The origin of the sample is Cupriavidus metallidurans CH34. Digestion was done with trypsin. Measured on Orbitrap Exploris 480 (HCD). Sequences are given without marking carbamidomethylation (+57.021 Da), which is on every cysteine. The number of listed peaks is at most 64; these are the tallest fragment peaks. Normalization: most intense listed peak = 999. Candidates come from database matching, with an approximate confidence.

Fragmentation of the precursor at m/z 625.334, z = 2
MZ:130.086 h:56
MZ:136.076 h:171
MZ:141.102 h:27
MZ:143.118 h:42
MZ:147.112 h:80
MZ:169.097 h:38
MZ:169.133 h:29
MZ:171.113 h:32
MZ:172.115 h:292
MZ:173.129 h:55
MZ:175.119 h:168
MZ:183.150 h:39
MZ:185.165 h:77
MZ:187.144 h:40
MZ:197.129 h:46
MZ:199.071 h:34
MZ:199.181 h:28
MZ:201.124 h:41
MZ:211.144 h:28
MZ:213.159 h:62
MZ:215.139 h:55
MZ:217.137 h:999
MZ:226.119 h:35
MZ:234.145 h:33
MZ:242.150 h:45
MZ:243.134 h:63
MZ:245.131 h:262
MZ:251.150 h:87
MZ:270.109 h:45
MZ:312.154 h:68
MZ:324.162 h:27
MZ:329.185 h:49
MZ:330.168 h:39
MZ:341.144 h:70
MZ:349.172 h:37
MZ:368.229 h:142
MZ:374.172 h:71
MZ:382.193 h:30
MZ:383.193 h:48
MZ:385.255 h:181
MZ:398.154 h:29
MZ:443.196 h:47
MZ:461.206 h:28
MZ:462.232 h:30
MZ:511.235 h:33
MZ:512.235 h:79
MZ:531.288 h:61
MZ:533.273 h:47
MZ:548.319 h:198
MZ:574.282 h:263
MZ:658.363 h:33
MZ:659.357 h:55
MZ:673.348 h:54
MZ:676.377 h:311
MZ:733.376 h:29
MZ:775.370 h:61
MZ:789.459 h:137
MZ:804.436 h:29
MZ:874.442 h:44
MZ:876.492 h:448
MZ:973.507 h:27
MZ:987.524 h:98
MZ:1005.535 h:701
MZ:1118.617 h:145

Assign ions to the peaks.
217.137,a2
1005.535,y8
876.492,y7
676.377,y5
245.131,b2
548.319,y4
385.255,y3
136.076,imm(Y)
175.119,y1
1118.617,y9
368.229,y3-NH3
789.459,y6
987.524,y8-H2O
374.172,b3
312.154,int(LES-H2O)
243.134,int(LE)
531.288,y4-NH3
215.139,int(LE-CO)
173.129,int(SI-CO)
443.196,b4-H2O
242.150,int(IQ)
201.124,int(SI)
330.168,int(LES)
183.150,int(PL-CO)
211.144,int(PL)
461.206,b4

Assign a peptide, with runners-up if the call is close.
MLESIQYPLR, high, 99%
Likely co-fragmented peptide: KDFAANQVVLIVPQDSK/3 at m/z 624.68, with y1 147.112, y2 234.145, y3 349.172, b4 462.232, b5 533.273, y5 574.282, y6 673.348, b7 775.370, b8 874.442, b9 973.507